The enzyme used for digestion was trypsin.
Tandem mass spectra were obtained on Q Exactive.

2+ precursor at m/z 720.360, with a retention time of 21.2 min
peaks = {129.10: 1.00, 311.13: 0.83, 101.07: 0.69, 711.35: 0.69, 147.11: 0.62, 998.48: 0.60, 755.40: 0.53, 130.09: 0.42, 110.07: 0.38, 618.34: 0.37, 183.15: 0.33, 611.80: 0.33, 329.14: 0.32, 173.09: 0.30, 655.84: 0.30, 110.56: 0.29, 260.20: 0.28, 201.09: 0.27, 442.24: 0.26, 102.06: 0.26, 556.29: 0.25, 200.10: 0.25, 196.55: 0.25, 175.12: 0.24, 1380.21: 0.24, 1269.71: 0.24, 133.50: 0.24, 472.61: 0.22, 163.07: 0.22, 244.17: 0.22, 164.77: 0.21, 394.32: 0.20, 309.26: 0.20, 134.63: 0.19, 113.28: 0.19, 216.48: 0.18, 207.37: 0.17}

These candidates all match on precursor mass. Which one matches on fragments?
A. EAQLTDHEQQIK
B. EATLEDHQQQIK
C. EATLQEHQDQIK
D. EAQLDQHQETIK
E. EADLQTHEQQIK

Answer: D, EAQLDQHQETIK. For the b and y ions, the match counts are 7 for A, 4 for B, 4 for C, 9 for D and 4 for E.

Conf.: 99%
Identified fragments: 101.07 = imm. Q | 102.06 = a1 | 110.07 = imm. H | 129.10 = y1-18 | 130.09 = y1-17 | 147.11 = y1 | 173.09 = a2 | 200.10 = internal-AQ | 201.09 = b2 | 260.20 = y2 | 311.13 = b3-18 | 329.14 = b3 | 556.29 = y9^2 | 611.80 = y10-17^2 | 618.34 = y5 | 655.84 = y11^2 | 711.35 = prec-18^2 | 755.40 = y6 | 998.48 = y8